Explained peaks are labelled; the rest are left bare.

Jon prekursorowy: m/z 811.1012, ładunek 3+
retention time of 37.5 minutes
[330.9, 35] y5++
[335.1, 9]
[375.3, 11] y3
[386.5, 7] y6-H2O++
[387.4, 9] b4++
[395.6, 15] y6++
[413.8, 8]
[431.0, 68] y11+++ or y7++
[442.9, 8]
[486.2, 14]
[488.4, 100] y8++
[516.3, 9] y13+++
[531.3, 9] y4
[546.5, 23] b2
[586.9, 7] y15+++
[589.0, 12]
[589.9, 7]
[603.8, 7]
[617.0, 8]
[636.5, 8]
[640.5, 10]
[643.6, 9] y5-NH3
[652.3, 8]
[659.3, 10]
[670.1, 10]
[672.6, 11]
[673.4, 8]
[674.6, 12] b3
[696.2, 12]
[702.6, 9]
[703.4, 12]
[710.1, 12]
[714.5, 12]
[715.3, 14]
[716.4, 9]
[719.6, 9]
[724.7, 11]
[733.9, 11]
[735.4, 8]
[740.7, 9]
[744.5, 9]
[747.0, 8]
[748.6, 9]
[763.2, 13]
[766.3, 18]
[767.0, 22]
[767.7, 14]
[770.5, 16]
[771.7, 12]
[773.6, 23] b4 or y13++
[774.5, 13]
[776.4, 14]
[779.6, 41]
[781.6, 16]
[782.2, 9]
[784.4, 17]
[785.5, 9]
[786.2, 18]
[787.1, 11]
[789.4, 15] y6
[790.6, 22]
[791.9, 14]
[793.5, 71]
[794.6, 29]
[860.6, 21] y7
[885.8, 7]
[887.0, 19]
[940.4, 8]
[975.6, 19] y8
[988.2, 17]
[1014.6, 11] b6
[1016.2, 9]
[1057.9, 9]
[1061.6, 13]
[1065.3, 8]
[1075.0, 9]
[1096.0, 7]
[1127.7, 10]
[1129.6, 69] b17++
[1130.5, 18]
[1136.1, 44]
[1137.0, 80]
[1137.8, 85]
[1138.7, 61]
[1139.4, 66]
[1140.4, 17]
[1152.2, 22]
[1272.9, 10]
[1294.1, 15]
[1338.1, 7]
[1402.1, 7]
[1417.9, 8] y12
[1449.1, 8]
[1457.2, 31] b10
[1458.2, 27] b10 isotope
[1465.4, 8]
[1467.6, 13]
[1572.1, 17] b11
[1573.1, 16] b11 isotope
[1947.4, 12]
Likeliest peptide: K(tmtpro)IQVLQQQADDAEERAER (prob. 0.60) or (tmtpro)-KIQVLQQQADDAEERAER (prob. 0.25)
Positional isomers that this scan does not fully resolve.
Observed mass: 2430.282 Da

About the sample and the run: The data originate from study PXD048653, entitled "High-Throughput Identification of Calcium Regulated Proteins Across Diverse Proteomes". This one is from Homo sapiens. Recorded for this sample: strain: HEK293T; material: cell lysate, soluble fraction after heating; treatment: thermal gradient 42-62 °C (PISA). Protein cleavage by trypsin. Spectra were acquired by CID fragmentation; the instrument was Orbitrap Eclipse. MS2 resolution: low (0.5 m/z tolerance).